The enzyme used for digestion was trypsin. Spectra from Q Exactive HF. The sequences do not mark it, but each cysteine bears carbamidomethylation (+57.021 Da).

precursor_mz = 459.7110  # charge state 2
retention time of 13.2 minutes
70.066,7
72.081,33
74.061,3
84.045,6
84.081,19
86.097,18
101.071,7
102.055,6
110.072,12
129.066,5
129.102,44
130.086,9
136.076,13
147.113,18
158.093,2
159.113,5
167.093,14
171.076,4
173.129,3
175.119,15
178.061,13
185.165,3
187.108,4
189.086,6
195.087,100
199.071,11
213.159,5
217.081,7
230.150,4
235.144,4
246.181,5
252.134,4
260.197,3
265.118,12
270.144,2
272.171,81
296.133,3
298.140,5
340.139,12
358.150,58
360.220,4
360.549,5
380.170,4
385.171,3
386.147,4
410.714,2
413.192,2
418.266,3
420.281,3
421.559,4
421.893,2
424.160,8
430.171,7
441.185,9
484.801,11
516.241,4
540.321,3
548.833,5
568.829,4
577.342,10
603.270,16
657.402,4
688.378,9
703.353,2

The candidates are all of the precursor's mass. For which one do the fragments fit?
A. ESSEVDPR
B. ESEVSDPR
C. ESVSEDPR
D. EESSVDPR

Answer: C

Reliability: firm, 99%
Assignments:
y2	272.171
imm. V	72.081
y5	603.270
y1	175.119
b2-18	199.071
b2	217.081
imm. P	70.066
imm. E-18	84.045
a1	102.055
a2	189.086
b3-18	298.140
y4	516.241
b4-18	385.171
y1-17	158.093